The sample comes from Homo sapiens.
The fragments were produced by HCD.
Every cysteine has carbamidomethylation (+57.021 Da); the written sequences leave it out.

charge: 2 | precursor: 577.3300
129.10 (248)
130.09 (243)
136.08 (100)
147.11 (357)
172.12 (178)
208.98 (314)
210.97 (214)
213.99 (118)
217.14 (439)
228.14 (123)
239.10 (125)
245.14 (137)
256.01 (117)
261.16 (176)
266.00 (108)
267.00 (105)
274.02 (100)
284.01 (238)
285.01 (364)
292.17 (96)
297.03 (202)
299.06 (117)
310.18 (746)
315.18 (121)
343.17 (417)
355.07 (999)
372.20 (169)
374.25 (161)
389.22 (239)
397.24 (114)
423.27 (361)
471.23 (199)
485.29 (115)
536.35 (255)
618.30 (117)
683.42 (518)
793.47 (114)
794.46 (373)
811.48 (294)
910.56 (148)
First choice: [Carbamyl]-SLVQFLLYK
Match confidence: very likely, 90%
PTMs: carbamylation on the N-terminus
Elemental formula: C56H88N12O14
Theoretical neutral mass: 1152.6543 Da
Mass error: -7.7 ppm
Explained intensity: 43%
Cleavages seen: 7 of 8
Protein match: Melanoma-associated antigen B2 (MAGEB2, O15479)
Residues: 117-125
Taxon: Homo sapiens
Observed mass: 1152.645 Da
Interpreted peaks: 147.11 is y1, 310.18 is y2, 423.27 is y3, 536.35 is y4, 683.42 is y5, 811.48 is y6, 910.56 is y7, 129.10 is y1-H2O, 130.09 is y1-NH3, 292.17 is y2-H2O, 794.46 is y6-NH3, 374.25 is int. FLL, 389.22 is int. QFL, 136.08 is imm Y